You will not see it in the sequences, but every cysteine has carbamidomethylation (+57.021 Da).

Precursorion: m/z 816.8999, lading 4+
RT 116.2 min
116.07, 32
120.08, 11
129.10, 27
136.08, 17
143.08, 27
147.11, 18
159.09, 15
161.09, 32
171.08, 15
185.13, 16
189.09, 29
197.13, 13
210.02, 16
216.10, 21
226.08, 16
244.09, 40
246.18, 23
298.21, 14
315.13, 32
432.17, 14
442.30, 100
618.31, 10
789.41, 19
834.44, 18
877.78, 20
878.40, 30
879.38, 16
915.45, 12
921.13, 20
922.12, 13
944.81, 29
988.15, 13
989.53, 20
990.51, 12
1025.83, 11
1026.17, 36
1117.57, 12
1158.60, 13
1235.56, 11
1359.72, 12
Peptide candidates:
1. STNEAMEWMN[+0.9840]NKLNLQNKQSLTMDPVVK | 25%
2. STNEAMEWMNNKLN[+0.9840]LQNKQSLTMDPVVK | 20%
3. STNEAMEWMNN[+0.9840]KLNLQNKQSLTMDPVVK | 20%
4. STNEAMEWMNNKLNLQ[+0.9840]NKQSLTMDPVVK | 10%
The peaks do not settle the modification site.
Precursor neutral mass: 3263.570 Da
Fragment matches under the best match:
129.10	y1-H2O
147.11	y1
159.09	imm(W)
161.09	a2
171.08	b2-H2O
189.09	b2
197.13	int(PV)
216.10	int(TN)
226.08	int(NE-H2O)
244.09	int(NE)
246.18	y2
315.13	int(NEA)
432.17	b4
442.30	y4
789.41	y7
877.78	y22 3+
988.15	y25 3+
989.53	y9
1026.17	y26 3+
1158.60	y20 2+
1359.72	y12

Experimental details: The sample was sourced from Homo sapiens. A method paper presenting a Bayesian model for differential expression in labelling-based quantitative proteomics, which analyses peptide-level ratios. These runs belong to a benchmark in which the UPS1 standard protein mixture was spiked in at different amounts, so the differential expression states are known. Sample details: material: UPS1 protein standard spike-in; dose: 300 fmol UPS1; method: Q Exactive shotgun LC-MS/MS. Protease used: trypsin. Fragmented by HCD.